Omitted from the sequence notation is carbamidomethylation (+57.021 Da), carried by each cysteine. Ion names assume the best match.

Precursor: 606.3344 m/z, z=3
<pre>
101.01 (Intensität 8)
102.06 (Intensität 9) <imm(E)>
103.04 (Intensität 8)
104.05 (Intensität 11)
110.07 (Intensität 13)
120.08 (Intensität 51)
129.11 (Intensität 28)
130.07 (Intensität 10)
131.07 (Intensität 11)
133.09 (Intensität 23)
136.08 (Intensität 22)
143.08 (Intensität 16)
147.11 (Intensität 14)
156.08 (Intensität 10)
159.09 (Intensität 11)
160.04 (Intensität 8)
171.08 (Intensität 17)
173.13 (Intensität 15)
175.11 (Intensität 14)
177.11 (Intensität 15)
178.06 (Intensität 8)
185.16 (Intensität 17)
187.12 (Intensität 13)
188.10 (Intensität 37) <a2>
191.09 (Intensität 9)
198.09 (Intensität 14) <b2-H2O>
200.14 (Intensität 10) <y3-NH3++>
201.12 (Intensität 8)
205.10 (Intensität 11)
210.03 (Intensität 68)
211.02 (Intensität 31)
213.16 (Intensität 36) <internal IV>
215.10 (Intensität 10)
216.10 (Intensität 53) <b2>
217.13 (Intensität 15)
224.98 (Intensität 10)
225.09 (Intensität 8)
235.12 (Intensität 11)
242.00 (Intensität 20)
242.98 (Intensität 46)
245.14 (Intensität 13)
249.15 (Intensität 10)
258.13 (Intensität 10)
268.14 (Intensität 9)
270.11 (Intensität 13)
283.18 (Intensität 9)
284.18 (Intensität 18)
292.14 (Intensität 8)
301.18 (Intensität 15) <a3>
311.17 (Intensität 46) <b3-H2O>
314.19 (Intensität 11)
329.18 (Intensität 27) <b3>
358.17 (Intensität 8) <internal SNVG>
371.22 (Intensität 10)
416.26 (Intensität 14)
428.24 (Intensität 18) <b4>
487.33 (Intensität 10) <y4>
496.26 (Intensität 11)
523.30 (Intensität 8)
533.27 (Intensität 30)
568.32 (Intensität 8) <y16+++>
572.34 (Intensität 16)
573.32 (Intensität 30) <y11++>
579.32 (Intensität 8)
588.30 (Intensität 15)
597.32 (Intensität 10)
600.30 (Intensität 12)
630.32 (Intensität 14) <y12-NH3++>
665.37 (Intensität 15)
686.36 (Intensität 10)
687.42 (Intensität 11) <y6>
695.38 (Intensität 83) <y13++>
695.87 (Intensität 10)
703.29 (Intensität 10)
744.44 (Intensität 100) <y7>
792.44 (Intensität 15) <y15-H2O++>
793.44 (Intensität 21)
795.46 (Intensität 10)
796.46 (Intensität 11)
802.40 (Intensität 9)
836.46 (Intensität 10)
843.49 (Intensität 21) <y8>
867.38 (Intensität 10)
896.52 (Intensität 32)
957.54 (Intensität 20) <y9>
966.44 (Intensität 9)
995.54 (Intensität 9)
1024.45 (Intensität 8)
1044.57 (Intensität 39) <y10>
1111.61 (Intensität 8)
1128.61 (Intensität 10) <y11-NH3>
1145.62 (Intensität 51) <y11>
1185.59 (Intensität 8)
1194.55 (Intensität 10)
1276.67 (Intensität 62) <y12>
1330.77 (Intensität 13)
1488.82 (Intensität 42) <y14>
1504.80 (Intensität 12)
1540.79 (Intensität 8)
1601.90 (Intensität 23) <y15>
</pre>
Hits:
1) NTIVIMTSNVGAEALKR (99%)
Formula: C77H137N23O25S
Error: -3.5 ppm
Intensity explained: 43%
Bonds covered: 12 of 16
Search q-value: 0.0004
Residues whose order the peaks leave open: A12-E13, A14-R17

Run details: Sample from Bacillus thuringiensis. Proteins were digested with trypsin. Data acquired on TripleTOF 6600.